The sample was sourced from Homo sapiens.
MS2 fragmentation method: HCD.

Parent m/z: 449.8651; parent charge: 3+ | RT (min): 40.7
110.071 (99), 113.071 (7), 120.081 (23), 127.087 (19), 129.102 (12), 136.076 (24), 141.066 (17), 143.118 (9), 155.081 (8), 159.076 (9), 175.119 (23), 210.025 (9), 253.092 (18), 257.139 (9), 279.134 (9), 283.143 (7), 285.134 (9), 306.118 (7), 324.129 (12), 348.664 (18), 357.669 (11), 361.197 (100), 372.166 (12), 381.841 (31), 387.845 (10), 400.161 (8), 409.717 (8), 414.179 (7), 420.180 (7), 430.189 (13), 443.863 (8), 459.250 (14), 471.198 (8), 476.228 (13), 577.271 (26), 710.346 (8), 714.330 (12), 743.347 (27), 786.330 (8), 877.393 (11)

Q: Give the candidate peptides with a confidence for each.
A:
#1 ADHFYHTDWR (prob. 99%)

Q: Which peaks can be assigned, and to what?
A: 110.071 -> immonium H, 120.081 -> immonium F, 136.076 -> immonium Y, 159.076 -> a2, 175.119 -> y1, 253.092 -> internal-DH, 257.139 -> internal-HF-28, 285.134 -> internal-HF, 306.118 -> b3-18, 324.129 -> b3, 348.664 -> y5-18(2+), 357.669 -> y5(2+), 361.197 -> y2, 387.845 -> y8(3+), 400.161 -> internal-DHF, 443.863 -> p-18(3+), 471.198 -> b4, 476.228 -> y3, 577.271 -> y4, 714.330 -> y5, 877.393 -> y6